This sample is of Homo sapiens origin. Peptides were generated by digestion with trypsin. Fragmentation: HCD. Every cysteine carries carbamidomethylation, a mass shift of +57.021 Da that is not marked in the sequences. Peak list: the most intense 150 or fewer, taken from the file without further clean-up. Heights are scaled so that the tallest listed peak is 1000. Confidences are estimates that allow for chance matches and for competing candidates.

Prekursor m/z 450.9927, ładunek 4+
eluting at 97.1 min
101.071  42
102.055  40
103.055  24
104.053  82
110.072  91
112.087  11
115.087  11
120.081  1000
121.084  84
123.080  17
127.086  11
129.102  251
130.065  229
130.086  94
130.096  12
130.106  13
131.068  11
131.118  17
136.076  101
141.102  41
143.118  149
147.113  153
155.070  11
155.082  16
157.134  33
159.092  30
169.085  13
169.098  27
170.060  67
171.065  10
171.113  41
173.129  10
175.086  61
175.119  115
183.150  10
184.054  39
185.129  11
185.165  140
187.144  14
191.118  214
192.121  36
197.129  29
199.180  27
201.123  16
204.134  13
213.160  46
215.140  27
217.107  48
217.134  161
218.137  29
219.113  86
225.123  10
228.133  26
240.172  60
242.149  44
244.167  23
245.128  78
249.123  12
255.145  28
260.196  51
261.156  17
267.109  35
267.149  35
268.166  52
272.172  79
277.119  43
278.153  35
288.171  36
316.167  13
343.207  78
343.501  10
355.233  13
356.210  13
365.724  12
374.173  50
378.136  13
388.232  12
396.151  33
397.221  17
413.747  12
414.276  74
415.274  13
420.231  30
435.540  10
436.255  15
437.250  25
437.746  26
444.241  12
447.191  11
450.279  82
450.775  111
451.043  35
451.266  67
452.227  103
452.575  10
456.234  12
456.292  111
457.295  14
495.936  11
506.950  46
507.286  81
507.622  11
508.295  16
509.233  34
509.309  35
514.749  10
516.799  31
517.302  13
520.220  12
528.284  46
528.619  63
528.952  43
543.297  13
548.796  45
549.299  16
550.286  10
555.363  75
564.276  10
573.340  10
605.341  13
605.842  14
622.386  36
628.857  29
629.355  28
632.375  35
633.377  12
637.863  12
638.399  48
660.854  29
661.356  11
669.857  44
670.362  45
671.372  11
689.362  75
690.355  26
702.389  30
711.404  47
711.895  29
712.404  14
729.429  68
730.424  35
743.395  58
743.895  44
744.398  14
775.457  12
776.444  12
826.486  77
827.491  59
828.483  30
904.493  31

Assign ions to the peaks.
175.119  y1+
272.172  y2+
343.207  y3+
456.292  y4+
555.363  y5+
702.389  y6+
420.231  y7++
548.796  y9++
605.341  y10++
669.857  y11++
743.395  y12++
495.936  y12+++
528.284  y13+++
219.113  b2+
316.167  b3+
550.286  b9++
255.145  y2-NH3+
638.399  y6-CH4SO+
775.457  y7-CH4SO+
388.232  y7-CH4SO++
904.493  y8-CH4SO+
516.799  y9-CH4SO++
573.340  y10-CH4SO++
637.863  y11-CH4SO++
660.854  y11-H2O++
191.118  a2+
288.171  a3+
374.173  int PFE
102.055  E immonium
104.053  M immonium
110.072  H immonium
112.087  R-NH3 immonium
120.081  F immonium
121.084  F immonium M+1
192.121  a2+ M+1
457.295  y4+ M+1
517.302  y9-CH4SO++ M+1
528.619  y13+++ M+1
528.952  y13+++ M+2
549.299  y9++ M+1
605.842  y10++ M+1
661.356  y11-H2O++ M+1
670.362  y11++ M+1
743.895  y12++ M+1
744.398  y12++ M+2

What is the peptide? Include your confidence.
  FAPFEIKEHM(ox)VLAPR, 99%